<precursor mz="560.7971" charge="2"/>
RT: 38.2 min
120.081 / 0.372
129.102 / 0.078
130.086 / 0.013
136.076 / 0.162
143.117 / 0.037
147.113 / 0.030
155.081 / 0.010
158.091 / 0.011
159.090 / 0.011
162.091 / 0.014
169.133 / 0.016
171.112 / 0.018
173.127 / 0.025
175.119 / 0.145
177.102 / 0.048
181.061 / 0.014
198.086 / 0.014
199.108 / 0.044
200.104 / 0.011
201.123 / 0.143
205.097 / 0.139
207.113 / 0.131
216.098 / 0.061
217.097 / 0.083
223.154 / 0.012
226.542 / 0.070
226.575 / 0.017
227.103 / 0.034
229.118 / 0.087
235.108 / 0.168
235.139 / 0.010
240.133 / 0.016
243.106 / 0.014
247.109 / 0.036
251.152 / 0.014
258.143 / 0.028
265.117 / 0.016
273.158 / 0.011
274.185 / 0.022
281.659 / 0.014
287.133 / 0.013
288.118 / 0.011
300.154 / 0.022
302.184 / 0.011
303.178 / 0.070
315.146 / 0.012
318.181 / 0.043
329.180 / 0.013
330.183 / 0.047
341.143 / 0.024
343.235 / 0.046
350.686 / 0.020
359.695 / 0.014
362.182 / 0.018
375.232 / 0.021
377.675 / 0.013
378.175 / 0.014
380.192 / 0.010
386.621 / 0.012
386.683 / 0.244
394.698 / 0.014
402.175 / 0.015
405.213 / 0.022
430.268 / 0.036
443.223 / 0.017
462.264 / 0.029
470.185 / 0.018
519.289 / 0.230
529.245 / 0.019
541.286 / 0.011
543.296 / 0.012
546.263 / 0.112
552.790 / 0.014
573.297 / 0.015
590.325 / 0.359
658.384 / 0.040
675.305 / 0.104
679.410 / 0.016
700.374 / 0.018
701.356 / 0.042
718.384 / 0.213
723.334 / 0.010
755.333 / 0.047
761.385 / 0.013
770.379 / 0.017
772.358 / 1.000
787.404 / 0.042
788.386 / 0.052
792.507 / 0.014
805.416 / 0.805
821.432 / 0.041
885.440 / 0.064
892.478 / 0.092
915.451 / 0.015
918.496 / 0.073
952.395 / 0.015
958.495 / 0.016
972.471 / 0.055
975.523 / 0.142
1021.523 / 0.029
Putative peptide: VEAYVESPVK [probable]
Mass error: -1.4 ppm
Explained intensity: 12%
Backbone bonds with an ion: 7 of 9
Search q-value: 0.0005
Order taken from the database: V5-E6, P8-V9
Peak assignments:
129.102	y(1)-H2O
130.086	y(1)-NH3
136.076	Imm-Y
147.113	y(1)
201.123	a(2)
229.118	b(2)
300.154	b(3)
343.235	y(3)
430.268	y(4)
658.384	y(6)
821.432	y(7)
892.478	y(8)
1021.523	y(9)

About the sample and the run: Organism of origin: Fervidobacterium pennivorans DSM 9078. Sample details: strain: DSM 9078; genome: CP003260. Proteins were proteolysed with trypsin. Recorded on Orbitrap Exploris 480.